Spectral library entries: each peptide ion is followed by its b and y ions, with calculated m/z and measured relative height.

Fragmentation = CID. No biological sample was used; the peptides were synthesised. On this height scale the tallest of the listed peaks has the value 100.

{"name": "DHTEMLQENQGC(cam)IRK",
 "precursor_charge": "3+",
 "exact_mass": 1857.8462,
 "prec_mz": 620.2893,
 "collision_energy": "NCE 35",
 "ms2": {"242.095": [1, "b4++"], "253.093": [17, "b2"], "303.214": [3, "y2"], "317.179": [3, "y5++"], "354.141": [5, "b3"], "364.158": [3, "b6++"], "381.208": [8, "y6++"], "416.298": [3, "y3"], "438.229": [10, "y7++"], "483.183": [10, "b4"], "492.708": [12, "b8++"], "502.751": [5, "y8++"], "549.730": [11, "b9++"], "566.780": [48, "y9++"], "576.329": [52, "y4"], "613.759": [43, "b10++"], "614.224": [21, "b5"], "623.322": [1, "y10++"], "633.350": [13, "y5"], "642.270": [3, "b11++"], "688.842": [20, "y11++"], "722.285": [12, "b12++"], "727.308": [13, "b6"], "753.364": [39, "y12++"], "761.409": [13, "y6"], "778.827": [6, "b13++"], "803.887": [100, "y13++"], "855.367": [8, "b7"], "856.878": [11, "b14++"], "872.417": [7, "y14++"], "875.452": [6, "y7"], "984.409": [3, "b8"], "1004.494": [6, "y8"], "1098.452": [1, "b9"], "1132.553": [1, "y9"], "1226.511": [1, "b10"], "1283.532": [1, "b11"], "1443.563": [1, "b12"]}}

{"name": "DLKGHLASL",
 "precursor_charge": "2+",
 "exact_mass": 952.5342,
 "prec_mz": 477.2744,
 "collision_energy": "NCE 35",
 "ms2": {"219.134": [35, "y2"], "229.118": [12, "b2"], "276.150": [1, "b5++"], "290.171": [7, "y3"], "299.171": [1, "y6++"], "332.692": [9, "b6++"], "357.213": [2, "b3"], "363.219": [30, "y7++"], "368.211": [37, "b7++"], "403.255": [11, "y4"], "411.727": [74, "b8++"], "414.235": [2, "b4"], "419.761": [100, "y8++"], "540.314": [2, "y5"], "551.294": [21, "b5"], "597.336": [21, "y6"], "664.378": [29, "b6"], "725.430": [26, "y7"], "735.415": [48, "b7"], "822.447": [7, "b8"], "838.515": [1, "y8"]}}

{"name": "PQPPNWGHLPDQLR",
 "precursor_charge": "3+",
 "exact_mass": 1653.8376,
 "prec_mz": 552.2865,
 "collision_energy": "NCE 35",
 "ms2": {"175.119": [1, "y1"], "226.119": [10, "b2"], "288.203": [1, "y2"], "314.674": [1, "y5++"], "323.171": [1, "b3"], "371.216": [1, "y6++"], "416.262": [2, "y3"], "439.746": [1, "y7++"], "457.717": [4, "b8++"], "468.257": [1, "y8++"], "514.259": [5, "b9++"], "531.289": [1, "y4"], "534.267": [1, "b5"], "561.296": [1, "y9++"], "562.785": [1, "b10++"], "618.318": [1, "y10++"], "620.299": [1, "b11++"], "628.341": [7, "y5"], "666.844": [2, "y11++"], "684.328": [1, "b12++"], "715.370": [100, "y12++"], "720.346": [1, "b6"], "740.870": [1, "b13++"], "741.425": [1, "y6"], "777.368": [1, "b7"], "779.400": [1, "y13++"], "878.484": [1, "y7"], "914.427": [1, "b8"], "935.506": [1, "y8"], "1027.511": [1, "b9"], "1121.585": [1, "y9"], "1235.628": [1, "y10"]}}

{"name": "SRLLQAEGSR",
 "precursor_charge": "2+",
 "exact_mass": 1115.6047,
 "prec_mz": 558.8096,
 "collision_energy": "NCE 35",
 "ms2": {"175.119": [28, "y1"], "244.140": [17, "b2"], "260.130": [4, "y5++"], "262.151": [4, "y2"], "319.172": [70, "y3"], "324.159": [3, "y6++"], "335.206": [2, "b6++"], "357.224": [7, "b3"], "399.727": [4, "b7++"], "428.238": [8, "b8++"], "437.243": [36, "y8++"], "448.215": [24, "y4"], "470.309": [17, "b4"], "471.754": [13, "b9++"], "515.294": [39, "y9++"], "519.252": [55, "y5"], "598.367": [26, "b5"], "647.311": [42, "y6"], "669.404": [18, "b6"], "760.395": [36, "y7"], "798.447": [100, "b7"], "855.468": [16, "b8"], "873.479": [64, "y8"], "942.500": [33, "b9"], "1029.580": [1, "y9"]}}

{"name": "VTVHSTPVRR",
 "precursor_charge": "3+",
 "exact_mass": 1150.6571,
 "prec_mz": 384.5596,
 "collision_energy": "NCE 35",
 "ms2": {"166.114": [1, "y2++"], "175.119": [3, "y1"], "201.123": [17, "b2"], "215.648": [1, "y3++"], "264.174": [5, "y4++"], "300.192": [1, "b3"], "313.169": [2, "b6++"], "314.698": [5, "y5++"], "331.220": [1, "y2"], "358.214": [39, "y6++"], "361.695": [1, "b7++"], "411.229": [1, "b8++"], "426.744": [55, "y7++"], "430.288": [1, "y3"], "437.251": [5, "b4"], "476.278": [100, "y8++"], "489.280": [3, "b9++"], "524.283": [1, "b5"], "526.802": [51, "y9++"], "527.341": [50, "y4"], "625.330": [1, "b6"], "628.389": [1, "y5"], "715.421": [1, "y6"]}}

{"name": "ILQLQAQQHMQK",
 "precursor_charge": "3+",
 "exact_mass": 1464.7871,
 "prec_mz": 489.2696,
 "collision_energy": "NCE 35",
 "ms2": {"147.113": [1, "y1"], "227.175": [13, "b2"], "272.139": [1, "y4++"], "275.171": [1, "y2"], "336.168": [1, "y5++"], "355.234": [7, "b3"], "400.198": [1, "y6++"], "406.212": [1, "y3"], "435.716": [5, "y7++"], "468.318": [3, "b4"], "499.745": [3, "y8++"], "530.799": [1, "b9++"], "543.271": [1, "y4"], "556.287": [37, "y9++"], "596.319": [1, "b10++"], "596.377": [1, "b5"], "620.317": [100, "y10++"], "660.348": [2, "b11++"], "667.414": [1, "b6"], "671.329": [1, "y5"], "676.859": [26, "y11++"], "795.472": [1, "b7"], "799.388": [1, "y6"], "870.425": [1, "y7"], "923.531": [1, "b8"], "998.484": [1, "y8"]}}

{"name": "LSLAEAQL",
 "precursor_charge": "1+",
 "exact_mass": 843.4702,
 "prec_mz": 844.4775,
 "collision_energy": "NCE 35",
 "ms2": {"260.160": [1, "y2"], "314.207": [4, "b3"], "331.198": [3, "y3"], "385.245": [5, "b4"], "460.240": [5, "y4"], "514.287": [17, "b5"], "531.277": [9, "y5"], "585.324": [37, "b6"], "644.361": [17, "y6"], "713.383": [100, "b7"], "731.393": [10, "y7"]}}